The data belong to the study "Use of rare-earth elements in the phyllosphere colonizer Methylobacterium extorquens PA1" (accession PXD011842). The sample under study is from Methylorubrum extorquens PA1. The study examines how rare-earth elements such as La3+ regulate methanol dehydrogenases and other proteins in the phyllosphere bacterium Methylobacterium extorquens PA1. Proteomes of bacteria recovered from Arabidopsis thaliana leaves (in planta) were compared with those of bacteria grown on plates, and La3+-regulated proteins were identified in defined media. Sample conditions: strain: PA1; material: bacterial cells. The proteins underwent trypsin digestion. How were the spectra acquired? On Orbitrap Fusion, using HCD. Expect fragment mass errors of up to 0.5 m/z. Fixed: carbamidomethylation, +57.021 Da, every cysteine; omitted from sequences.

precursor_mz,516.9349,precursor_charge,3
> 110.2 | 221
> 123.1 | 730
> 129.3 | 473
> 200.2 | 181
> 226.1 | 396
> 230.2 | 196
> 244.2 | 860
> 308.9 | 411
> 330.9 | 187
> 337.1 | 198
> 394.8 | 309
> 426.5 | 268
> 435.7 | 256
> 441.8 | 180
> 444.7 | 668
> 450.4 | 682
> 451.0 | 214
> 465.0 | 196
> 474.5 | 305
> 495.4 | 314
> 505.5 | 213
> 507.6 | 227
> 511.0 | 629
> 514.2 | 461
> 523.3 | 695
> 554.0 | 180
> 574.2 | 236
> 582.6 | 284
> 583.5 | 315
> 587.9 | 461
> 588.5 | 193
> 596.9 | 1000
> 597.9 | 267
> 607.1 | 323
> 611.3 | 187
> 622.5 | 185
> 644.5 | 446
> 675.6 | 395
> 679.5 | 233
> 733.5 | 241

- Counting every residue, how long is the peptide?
  It contains 15 residues.

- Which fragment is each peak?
  244.2 [y2]; 733.5 [y6]; 435.7 [y7^2+]; 514.2 [y9^2+]; 607.1 [y11^2+]; 675.6 [y12^2+]; 474.5 [y13^3+]; 200.2 [b3]; 337.1 [b4]; 622.5 [b7]; 679.5 [b8]; 596.9 [b12^2+]; 129.3 [b2 or y1-H2O]; 523.3 [b6 or b11^2+]; 511.0 [parent-H2O^3+]; 110.2 [imm(H)]

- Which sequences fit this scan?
    GAAHGEVGHTQFLPK	confident

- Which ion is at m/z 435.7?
  m/z 435.7: y7^2+, the last 7 residues (HTQFLPK), charge 2+.

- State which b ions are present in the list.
  b3, b4, b7, b8 and b12.

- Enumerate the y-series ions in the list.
  y2, y6, y7, y9, y11, y12 and y13.

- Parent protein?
  Putative lytic murein transglycosylase (TK0001_5122, A0A2N9AWJ9), residues 182 to 196 (other genes whose proteins hold it: 2).